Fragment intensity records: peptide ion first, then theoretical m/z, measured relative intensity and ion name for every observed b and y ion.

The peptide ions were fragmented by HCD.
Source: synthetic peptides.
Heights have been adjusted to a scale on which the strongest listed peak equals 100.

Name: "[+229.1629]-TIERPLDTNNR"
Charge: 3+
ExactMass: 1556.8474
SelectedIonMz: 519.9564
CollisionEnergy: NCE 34
mz: [527.808,365.226,504.252,493.262,619.279,692.375,829.416,175.119,415.212,444.302,573.345,635.354]
I: [100,71,71,29,29,29,29,14,14,14,14,14]
assignment: ["b7++","b4++","y4+","y8++","y5+","b10++","y7+","y1+","y7++","b2+","b3+","b9++"]

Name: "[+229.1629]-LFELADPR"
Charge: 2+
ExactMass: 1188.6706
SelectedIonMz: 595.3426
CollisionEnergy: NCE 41
mz: [272.172,175.119,619.365,343.254,918.513,490.323,732.449,803.486]
I: [100,32,18,15,12,8,7,4]
assignment: ["y2+","y1+","b3+","b1+","b6+","b2+","b4+","b5+"]

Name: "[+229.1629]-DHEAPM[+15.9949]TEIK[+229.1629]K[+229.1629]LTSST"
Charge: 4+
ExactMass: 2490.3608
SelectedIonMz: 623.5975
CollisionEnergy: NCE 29
mz: [604.018,682.336,306.153,341.672,783.479,611.299,482.256,345.197,905.523,668.434,732.956,241.632,463.716,611.892,856.997,390.198,120.066,627.697,662.043,865.519,941.042,207.098,514.239,578.761]
I: [100,57,49,48,30,29,19,18,17,13,11,10,9,9,9,7,3,3,2,2,2,1,1,1]
assignment: ["y12+++","b4+","b3++","b4++","y10++","b3+","b2+","b1+","y12++","y8++","y9++","b2++","b6++","y7++","y11++","b5++","y1+","y13+++","b11+++","y6+","y13++","y2+","b7++","b8++"]

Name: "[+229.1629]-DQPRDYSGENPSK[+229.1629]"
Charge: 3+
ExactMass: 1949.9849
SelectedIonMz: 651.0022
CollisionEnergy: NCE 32
mz: [560.361,421.222,696.323,639.302,803.905,345.197,280.684,674.403,1110.563,376.276,463.308,739.875,473.256,1277.596,1391.639,337.705,363.708,574.780,860.468,546.270,947.500,1225.590,502.754,744.849,788.365,841.437]
I: [100,86,86,76,76,53,37,36,26,21,21,20,18,10,10,9,9,9,8,7,5,5,4,4,4,4]
assignment: ["y3+","b5++","b10++","b9++","y12++","b1+","y3++","y4+","y8+","y1+","y2+","y11++","b2+","b9+","b10+","y4++","b4++","b8++","y6+","b7++","y7+","y9+","b6++","b11++","b12++","b5+"]

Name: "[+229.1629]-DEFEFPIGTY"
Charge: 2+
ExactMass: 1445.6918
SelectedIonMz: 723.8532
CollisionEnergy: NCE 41
mz: [750.351,897.419,621.308,474.240,182.081,345.197,994.472,283.129,550.287]
I: [100,45,26,23,15,9,4,3,1]
assignment: ["b4+","b5+","b3+","b2+","y1+","b1+","b6+","y2+","y5+"]

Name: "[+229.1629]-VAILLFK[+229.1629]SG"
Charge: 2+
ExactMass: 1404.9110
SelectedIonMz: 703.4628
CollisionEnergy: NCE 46
mz: [400.276,513.360,329.239,626.444,739.528,667.398,520.329,780.482,893.566,1077.687,886.596,1006.650]
I: [100,82,65,57,23,22,20,17,12,6,4,3]
assignment: ["b2+","b3+","b1+","b4+","b5+","y4+","y3+","y5+","y6+","y8+","b6+","y7+"]

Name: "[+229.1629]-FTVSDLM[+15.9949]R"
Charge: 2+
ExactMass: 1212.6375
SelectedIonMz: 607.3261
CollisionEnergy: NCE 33
mz: [779.414,175.119,435.238,377.239,892.498,577.355,478.286,664.387,837.413,1039.533,637.297,736.366,322.154]
I: [100,34,26,18,17,13,12,8,3,3,2,2,1]
assignment: ["b5+","y1+","y3+","b1+","b6+","b3+","b2+","b4+","y7+","b7+","y5+","y6+","y2+"]

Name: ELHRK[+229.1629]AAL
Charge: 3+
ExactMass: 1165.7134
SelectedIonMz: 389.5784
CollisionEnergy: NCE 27
mz: [462.801,394.271,518.317,132.102,519.343,203.139,482.798,631.434,447.280,243.134,380.193]
I: [100,35,22,15,14,8,8,4,3,2,2]
assignment: ["y6++","y5++","b7++","y1+","y7++","y2+","b6++","y4+","b5++","b2+","b3+"]